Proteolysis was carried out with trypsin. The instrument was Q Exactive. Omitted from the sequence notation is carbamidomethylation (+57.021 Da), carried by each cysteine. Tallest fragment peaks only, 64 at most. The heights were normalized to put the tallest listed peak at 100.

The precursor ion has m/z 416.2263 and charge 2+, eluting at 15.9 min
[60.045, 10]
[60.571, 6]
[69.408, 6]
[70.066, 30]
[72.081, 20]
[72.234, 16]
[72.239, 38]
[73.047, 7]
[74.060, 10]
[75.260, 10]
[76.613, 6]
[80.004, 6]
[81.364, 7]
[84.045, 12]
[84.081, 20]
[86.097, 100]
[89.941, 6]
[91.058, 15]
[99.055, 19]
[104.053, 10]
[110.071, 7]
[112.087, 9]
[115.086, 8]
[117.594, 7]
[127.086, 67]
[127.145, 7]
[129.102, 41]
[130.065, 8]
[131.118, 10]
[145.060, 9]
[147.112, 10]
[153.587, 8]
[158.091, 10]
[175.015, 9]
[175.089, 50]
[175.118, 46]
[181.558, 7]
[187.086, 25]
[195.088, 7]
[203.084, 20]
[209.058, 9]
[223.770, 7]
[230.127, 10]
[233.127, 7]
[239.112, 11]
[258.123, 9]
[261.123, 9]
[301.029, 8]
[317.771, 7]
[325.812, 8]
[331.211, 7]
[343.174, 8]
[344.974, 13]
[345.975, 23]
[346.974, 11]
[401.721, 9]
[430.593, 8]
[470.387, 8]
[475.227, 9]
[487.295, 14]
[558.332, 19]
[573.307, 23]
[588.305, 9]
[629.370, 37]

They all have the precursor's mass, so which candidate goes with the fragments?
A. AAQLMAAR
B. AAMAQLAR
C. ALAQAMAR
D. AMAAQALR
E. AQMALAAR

Best fit: D
A count of matched b and y ions gives 1 for A, 3 for B, 1 for C, 5 for D and 1 for E.

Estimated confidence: 98%
Fragment annotation:
- 175.12: y(1)
- 487.30: y(4)
- 558.33: y(5)
- 629.37: y(6)
- 203.08: b(2)
- 158.09: y(1)-NH3
- 175.09: a(2)
- 84.05: Q-NH3 immonium
- 86.10: L/I immonium
- 104.05: M immonium
- 112.09: R-NH3 immonium